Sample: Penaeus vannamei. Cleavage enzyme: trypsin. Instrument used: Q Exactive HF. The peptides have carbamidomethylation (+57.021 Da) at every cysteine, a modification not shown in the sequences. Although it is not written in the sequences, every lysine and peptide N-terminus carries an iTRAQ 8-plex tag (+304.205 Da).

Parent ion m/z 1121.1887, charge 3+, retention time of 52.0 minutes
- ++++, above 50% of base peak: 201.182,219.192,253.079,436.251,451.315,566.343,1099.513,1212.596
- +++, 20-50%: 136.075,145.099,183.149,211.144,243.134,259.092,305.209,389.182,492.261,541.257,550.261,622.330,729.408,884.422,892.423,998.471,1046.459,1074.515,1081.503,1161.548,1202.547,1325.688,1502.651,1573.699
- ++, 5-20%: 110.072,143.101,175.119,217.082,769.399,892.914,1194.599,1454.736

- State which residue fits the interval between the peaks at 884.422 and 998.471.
  Delta = 114.049; match: asparagine (N) (residue mass 114.043).

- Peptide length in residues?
  The peptide is 23 residues long.

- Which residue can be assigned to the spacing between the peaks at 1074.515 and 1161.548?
  Measured gap 87.033 versus residue mass 87.032: a match to serine (S).

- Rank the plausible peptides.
  MWFDNTIIEADTSEDQSGCQYDK, probability 0.99

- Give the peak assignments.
  451.315 -> y1; 1212.596 -> b7; 1099.513 -> b6; 436.251 -> b1; 566.343 -> y2; 1074.515 -> y6; 729.408 -> y3; 884.422 -> b4; 1325.688 -> b8; 305.209 -> cleaved tag; 1161.548 -> y7; 1081.503 -> b6-H2O; 622.330 -> b2; 136.075 -> imm. Y; 998.471 -> b5; 243.134 -> internal-IE; 1194.599 -> b7-H2O; 217.082 -> internal-DT; 769.399 -> b3; 1454.736 -> b9

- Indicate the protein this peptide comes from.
  Na(+)/K(+)-exchanging ATPase (C7M84_013239, A0A423SWH3), residues 581 to 603; the same sequence is also encoded elsewhere (other genes: 7).

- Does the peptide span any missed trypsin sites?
  There are none.

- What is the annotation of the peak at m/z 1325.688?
  m/z 1325.688 is identified as b8, representing the first 8 residues (MWFDNTII), charge 1+.